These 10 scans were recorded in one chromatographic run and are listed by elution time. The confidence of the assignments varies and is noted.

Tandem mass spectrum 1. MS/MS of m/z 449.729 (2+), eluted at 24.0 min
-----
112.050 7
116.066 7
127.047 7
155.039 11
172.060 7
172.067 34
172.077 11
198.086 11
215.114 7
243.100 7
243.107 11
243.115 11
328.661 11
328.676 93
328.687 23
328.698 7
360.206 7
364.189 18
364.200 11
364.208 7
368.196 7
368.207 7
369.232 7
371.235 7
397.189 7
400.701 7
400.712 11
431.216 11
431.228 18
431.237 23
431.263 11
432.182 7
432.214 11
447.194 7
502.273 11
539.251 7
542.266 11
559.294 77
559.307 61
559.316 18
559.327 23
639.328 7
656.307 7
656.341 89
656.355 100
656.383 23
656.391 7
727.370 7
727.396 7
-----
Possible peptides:
1. GQGPGQAQR (75%)
2. something unlisted (25%)
Peak identities: 502.273: y4, 559.294: y5, 656.341: y6, 328.676: y6²⁺, 243.107: b3, 397.189: b5, 542.266: y5-NH3, 639.328: y6-NH3, 215.114: a3

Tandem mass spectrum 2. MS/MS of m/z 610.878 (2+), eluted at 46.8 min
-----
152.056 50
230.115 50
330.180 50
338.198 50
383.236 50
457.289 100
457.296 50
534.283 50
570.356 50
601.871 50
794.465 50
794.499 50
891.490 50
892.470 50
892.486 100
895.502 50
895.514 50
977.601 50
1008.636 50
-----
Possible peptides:
1. VLLTSHLGRPK (90%)
Peak identities: 457.289: y4, 794.465: y7, 895.514: y8, 977.601: b9, 383.236: y3-NH3, 601.871: prec-H2O²⁺

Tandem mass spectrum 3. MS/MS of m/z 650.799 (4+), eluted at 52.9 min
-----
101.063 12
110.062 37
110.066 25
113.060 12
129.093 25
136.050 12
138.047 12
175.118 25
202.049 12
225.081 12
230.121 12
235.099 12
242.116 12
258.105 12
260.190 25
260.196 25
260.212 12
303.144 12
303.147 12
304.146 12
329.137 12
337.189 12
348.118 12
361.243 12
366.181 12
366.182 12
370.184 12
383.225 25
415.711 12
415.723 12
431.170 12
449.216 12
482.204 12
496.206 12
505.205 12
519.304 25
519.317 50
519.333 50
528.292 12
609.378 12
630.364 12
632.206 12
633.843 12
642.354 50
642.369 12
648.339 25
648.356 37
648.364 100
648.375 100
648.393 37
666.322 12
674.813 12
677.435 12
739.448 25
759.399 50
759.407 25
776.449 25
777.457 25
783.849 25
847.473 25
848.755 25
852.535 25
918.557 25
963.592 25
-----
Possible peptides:
1. AM[Oxidation]EM[Oxidation]HPDKVS[Phospho]IDDTAAQESATLK (60%)
2. AM[Oxidation]EM[Oxidation]HPDKVSIDDT[Phospho]AAQESATLK (30%)
Peak identities under the best match: 260.196: y2, 361.243: y3, 519.317: y5, 648.356: y6, 348.118: b3, 632.206: b5, 759.399: y7-NH3, 415.711: y8-NH3²⁺

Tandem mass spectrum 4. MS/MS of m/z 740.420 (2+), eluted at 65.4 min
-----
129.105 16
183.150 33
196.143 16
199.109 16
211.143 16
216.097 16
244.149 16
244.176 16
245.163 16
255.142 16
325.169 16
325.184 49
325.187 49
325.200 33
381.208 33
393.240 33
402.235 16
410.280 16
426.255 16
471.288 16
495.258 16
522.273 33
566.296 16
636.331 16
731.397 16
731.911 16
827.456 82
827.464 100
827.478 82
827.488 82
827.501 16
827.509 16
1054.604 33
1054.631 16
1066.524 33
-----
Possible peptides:
1. QSPINIPLNTSAPK (90%)
Peak identities: 402.235: y4, 827.464: y8, 1054.604: y10, 216.097: b2, 522.273: b5-H2O, 636.331: b6-NH3, 731.397: prec-H2O²⁺, 731.911: prec-NH3²⁺, 325.187: internal-PIN

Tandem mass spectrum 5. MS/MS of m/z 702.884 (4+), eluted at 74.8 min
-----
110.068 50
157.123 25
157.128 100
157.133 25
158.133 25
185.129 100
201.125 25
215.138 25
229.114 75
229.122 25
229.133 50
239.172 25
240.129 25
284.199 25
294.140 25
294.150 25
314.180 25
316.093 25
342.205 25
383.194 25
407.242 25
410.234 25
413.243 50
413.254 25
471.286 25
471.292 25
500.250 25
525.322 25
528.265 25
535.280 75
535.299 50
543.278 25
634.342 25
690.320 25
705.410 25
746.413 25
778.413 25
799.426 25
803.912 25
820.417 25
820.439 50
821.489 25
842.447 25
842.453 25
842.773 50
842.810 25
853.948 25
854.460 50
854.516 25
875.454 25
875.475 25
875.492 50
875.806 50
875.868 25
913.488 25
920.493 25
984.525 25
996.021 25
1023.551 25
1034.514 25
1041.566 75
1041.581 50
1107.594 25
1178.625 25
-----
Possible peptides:
1. ALVELADEKGKLEAVHADVDAVAGLM[Oxidation]K (90%)
Peak identities: 294.150: y2, 407.242: y3, 535.299: y5, 705.410: y7, 820.417: y8, 1034.514: y10, 920.493: y18²⁺, 984.525: y19²⁺, 799.426: y23³⁺, 842.447: y24³⁺, 875.454: y25³⁺, 185.129: b2, 284.199: b3, 413.243: b4, 471.292: y5-CH4SO, 1041.566: y11-CH4SO, 1178.625: y12-CH4SO, 157.133: a2, 342.205: internal-LVE

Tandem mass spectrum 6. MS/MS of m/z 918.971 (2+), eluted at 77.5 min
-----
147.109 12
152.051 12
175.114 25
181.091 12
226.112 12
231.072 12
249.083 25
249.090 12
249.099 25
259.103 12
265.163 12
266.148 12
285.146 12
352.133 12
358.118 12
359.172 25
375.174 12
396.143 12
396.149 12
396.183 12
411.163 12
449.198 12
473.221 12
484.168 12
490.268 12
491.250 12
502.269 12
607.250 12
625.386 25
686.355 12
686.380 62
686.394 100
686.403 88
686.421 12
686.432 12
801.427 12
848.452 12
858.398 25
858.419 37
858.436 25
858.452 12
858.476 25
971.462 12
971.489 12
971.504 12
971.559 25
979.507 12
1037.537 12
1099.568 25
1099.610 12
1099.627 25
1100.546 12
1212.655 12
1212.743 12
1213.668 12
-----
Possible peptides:
1. M[Oxidation]TFASAIQIGDPVSIDR (90%)
Peak identities: 490.268: y4, 686.380: y6, 858.436: y8, 971.504: y9, 1099.568: y10, 1212.655: y11, 249.090: b2, 979.507: b9, 607.250: b6-H2O, 1213.668: y11 iso1

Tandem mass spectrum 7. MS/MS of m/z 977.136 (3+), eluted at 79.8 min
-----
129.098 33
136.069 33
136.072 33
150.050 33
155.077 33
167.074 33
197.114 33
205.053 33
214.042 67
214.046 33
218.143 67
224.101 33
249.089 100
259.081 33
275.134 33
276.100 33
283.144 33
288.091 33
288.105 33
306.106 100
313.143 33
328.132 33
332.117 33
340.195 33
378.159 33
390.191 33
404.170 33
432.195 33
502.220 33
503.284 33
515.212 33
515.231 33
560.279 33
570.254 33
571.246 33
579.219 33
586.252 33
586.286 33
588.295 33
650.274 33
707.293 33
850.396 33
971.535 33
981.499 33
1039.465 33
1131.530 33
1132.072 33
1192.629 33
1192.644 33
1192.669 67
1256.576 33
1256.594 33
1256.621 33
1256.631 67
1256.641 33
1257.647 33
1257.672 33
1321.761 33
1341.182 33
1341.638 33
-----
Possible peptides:
1. TM[Oxidation]GAGYAGAENPVFYKPNTFM[Oxidation]FLGDAK (60%)
2. something unlisted (40%)
Peak identities: 218.143: y2, 390.191: y4, 503.284: y5, 1256.594: y11, 1131.530: y20²⁺, 249.089: b2, 306.106: b3, 981.499: y9-CH4SO, 288.105: b3-H2O, 579.219: b6-H2O, 707.293: b8-H2O, 136.072: imm(Y)

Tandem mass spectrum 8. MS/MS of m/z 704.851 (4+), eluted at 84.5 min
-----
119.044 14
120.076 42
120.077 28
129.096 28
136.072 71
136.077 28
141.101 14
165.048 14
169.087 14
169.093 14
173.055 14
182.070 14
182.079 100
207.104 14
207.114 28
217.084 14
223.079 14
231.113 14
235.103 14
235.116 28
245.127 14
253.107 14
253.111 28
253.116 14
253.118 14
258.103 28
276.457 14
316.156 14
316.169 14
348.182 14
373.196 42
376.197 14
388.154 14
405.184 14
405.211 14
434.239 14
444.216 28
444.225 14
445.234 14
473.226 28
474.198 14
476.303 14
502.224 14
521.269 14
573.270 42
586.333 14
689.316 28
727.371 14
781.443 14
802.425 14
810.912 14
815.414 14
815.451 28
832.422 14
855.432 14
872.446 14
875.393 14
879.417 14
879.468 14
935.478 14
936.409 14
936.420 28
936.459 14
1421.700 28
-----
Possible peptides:
1. APFQEFTDFLAKPHIGESKGEAYAY (90%)
Peak identities: 182.079: y1, 253.118: y2, 810.912: y15²⁺, 316.169: b3, 444.225: b4, 573.270: b5, 936.409: b8, 815.414: b14²⁺, 855.432: b23³⁺, 141.101: a2, 476.303: internal-KPHI, 136.077: imm(Y)

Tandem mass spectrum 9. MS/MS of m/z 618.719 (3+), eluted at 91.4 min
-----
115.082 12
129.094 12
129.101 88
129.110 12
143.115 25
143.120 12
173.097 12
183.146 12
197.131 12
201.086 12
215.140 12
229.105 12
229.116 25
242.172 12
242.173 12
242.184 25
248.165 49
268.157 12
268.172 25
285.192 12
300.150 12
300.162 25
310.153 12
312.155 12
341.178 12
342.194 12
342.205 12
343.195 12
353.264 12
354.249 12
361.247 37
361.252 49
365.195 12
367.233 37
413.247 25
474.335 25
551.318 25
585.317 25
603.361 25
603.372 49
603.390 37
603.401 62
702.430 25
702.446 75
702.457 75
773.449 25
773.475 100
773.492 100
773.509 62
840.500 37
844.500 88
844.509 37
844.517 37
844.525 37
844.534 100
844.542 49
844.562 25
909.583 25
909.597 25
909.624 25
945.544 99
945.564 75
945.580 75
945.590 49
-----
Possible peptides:
1. IKPLGLTSVTAAVELITK (99%)
Peak identities: 248.165: y2, 361.247: y3, 474.335: y4, 603.372: y5, 702.446: y6, 773.475: y7, 844.517: y8, 945.564: y9, 242.184: b2, 909.583: b9, 129.101: y1-H2O, 342.205: internal-VEL

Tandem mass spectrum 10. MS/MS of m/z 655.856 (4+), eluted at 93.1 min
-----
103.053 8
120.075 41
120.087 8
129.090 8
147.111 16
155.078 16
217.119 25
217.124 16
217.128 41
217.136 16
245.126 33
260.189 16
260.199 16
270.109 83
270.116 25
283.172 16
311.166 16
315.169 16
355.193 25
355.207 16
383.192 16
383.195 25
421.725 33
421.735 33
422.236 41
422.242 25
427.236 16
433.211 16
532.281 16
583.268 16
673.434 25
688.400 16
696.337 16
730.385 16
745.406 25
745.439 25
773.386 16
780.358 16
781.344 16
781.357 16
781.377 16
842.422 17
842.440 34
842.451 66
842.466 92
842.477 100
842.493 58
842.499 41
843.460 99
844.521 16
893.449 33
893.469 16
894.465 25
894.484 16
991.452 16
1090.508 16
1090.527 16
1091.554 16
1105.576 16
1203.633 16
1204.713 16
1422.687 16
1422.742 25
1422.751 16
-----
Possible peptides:
1. LPPHEVGYPGGVFAPFIPGDLAELK (90%)
Peak identities: 147.111: y1, 260.199: y2, 688.400: y6, 745.406: y7, 842.466: y8, 421.735: y8²⁺, 730.385: b7, 893.449: b8, 1203.633: b12

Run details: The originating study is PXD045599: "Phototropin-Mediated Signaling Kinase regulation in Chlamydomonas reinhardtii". The sample derives from Chlamydomonas reinhardtii. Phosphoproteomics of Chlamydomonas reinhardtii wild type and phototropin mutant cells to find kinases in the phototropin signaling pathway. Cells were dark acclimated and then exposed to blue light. Proteins were digested with trypsin. Recorded on TripleTOF 5600.